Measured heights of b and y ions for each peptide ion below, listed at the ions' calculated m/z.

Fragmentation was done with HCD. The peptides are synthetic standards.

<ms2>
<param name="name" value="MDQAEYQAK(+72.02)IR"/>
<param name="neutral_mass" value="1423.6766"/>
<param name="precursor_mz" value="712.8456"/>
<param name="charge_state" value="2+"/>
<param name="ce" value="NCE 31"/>
<mz>175.119 247.075 288.203 375.133 446.170 488.319 559.356 569.248 575.213 687.415 738.276 850.478 937.372 979.521 1050.558 1137.488 1178.616 1293.643</mz>
<int>768 222 457 550 162 131 649 28 12 669 70 1000 22 937 696 29 91 117</int>
<assignment>"y1" "b2" "y2" "b3" "b4" "y3" "y4" "b9++" "b5" "y5" "b6" "y6" "b8" "y7" "y8" "b9" "y9" "y10"</assignment>
</ms2>

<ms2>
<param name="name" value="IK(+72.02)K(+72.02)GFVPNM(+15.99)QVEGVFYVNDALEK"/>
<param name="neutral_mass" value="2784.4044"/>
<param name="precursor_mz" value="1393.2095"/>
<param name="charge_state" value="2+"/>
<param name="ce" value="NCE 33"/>
<mz>314.207 514.324 689.346 788.415 951.478 1098.547 1197.615 1254.636 1383.679 1968.937</mz>
<int>799 1000 603 635 646 729 526 850 793 694</int>
<assignment>"b2" "b3" "y6" "y7" "y8" "y9" "y10" "y11" "y12" "y17"</assignment>
</ms2>

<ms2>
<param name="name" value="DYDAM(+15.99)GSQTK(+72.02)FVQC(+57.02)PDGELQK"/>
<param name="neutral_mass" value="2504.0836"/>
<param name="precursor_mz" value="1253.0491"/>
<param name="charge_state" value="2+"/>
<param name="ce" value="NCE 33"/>
<mz>147.113 275.171 279.098 388.255 394.124 465.162 574.320 786.399</mz>
<int>140 165 201 235 148 147 390 1000</int>
<assignment>"y1" "y2" "b2" "y3" "b3" "b4" "y5" "y7"</assignment>
</ms2>